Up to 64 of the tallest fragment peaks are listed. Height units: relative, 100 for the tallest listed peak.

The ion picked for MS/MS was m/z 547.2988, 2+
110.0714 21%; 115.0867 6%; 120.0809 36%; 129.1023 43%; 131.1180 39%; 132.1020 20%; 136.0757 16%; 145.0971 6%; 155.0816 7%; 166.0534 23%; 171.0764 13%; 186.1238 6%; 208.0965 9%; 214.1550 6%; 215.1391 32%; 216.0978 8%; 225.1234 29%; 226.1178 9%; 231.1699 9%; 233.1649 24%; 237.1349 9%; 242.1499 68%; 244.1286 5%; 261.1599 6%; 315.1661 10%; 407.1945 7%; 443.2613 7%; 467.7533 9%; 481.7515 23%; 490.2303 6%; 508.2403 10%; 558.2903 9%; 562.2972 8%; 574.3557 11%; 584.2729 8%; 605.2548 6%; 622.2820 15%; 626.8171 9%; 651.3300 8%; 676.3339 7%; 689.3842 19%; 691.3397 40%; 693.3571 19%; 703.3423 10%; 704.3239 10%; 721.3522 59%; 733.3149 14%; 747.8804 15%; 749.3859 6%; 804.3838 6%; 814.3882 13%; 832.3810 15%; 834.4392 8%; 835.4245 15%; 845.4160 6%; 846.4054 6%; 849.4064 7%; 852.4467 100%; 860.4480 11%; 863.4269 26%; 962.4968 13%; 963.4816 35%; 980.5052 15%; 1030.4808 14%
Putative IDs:
* IQYDKTNVL, 0.99
Modifications: none
Formula: C49H80N12O16
Calculated mass: 1092.5815 Da
Explained intensity: 43%
Bonds covered: 7 of 8
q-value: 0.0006
Protein match: Tripartite motif-containing protein 5 (TRIM5, Q9C035)
Protein positions: 174-182
Taxon: Homo sapiens
Observed mass: 1092.583 Da
Ion assignments: 132.10 (y(1)), 136.08 (Y immonium), 214.16 (a(2)), 225.12 (b(2)-NH3), 231.17 (y(2)), 242.15 (b(2)), 315.17 (TNV internal), 407.19 (YDK internal), 443.26 (KTNV internal), 481.75 (b(8)++), 508.24 (YDKT internal), 574.36 (y(5)), 689.38 (y(6)), 749.39 (b(6)), 834.44 (y(7)-H2O), 835.42 (y(7)-NH3), 845.42 (b(7)-H2O), 846.41 (b(7)-NH3), 852.45 (y(7)), 863.43 (b(7)), 962.50 (b(8)), 963.48 (y(8)-NH3), 980.51 (y(8))

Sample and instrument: The specimen is from Homo sapiens. Experimental condition: extract: HLA-I bound peptides (immunoprecipitation). The samples were not digested with a protease. Fragmentation by HCD; spectra measured on Orbitrap Fusion Lumos.